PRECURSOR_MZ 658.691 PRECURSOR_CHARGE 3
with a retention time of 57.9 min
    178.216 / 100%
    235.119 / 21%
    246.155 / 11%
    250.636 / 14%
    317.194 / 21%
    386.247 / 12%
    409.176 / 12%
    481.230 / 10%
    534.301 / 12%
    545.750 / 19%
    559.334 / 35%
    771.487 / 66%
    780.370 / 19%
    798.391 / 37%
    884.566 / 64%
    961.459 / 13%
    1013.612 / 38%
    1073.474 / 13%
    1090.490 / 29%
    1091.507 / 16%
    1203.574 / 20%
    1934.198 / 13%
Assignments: 246.155: y2; 317.194: y3; 559.334: y4; 771.487: y6; 386.247: y6²⁺; 884.566: y7; 1013.612: y8; 235.119: b2; 250.636: b5²⁺; 798.391: b8; 961.459: b9; 481.230: b9²⁺; 1090.490: b10; 545.750: b10²⁺; 1203.574: b11; 780.370: b8-H2O; 1073.474: b10-NH3
Likeliest peptide: HPAPPPSNYEILVK[GG]AAR
Confidence: 99%
Chemical formula: C89H140N26O25 | Monoisotopic mass: 1973.0483 Da | Bonds covered: 9 of 16 | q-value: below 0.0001 | Taxon: Homo sapiens | Precursor neutral mass: 1973.051 Da

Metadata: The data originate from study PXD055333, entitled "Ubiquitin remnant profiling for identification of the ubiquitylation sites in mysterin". Organism: Homo sapiens. Sample details: strain: HEK293T; material: cells; genotype: mysterin RING finger mutant (H4014N) overexpression; extract: K-ε-GG ubiquitin remnant peptide enrichment. Protease for the digest: trypsin. Precursors were fragmented using HCD; instrument: Orbitrap Fusion Lumos.